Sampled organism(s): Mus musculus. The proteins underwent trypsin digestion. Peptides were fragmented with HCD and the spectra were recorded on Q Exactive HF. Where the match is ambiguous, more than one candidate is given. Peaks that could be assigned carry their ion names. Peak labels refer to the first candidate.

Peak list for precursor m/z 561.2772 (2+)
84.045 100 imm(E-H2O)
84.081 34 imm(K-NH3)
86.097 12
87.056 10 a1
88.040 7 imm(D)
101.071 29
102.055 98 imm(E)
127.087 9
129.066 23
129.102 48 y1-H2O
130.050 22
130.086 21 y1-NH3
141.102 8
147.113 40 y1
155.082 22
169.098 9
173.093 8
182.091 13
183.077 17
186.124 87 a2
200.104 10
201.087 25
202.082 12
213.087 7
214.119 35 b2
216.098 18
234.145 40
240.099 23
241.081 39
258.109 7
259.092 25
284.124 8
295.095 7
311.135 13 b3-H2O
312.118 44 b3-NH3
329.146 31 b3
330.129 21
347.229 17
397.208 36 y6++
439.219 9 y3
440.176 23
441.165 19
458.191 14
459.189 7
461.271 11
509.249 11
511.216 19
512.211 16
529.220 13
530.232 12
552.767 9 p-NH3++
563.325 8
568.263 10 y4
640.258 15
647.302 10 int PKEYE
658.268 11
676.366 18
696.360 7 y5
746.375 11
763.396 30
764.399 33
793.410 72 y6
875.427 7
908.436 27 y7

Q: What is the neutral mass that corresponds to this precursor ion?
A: Applying (m/z − 1.00728) × 2 yields 1120.540 Da.

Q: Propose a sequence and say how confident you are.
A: NVDPKEYEK
Probability correct: 0.99
Probable co-eluting peptide: QAEEAEEQSNTNLSK, charge 3, m/z 559.92; its peaks: b2 200.104, y2 234.145, y3 347.229, b4 458.191, y4 461.271, b6 658.268, y6 676.366, y7 763.396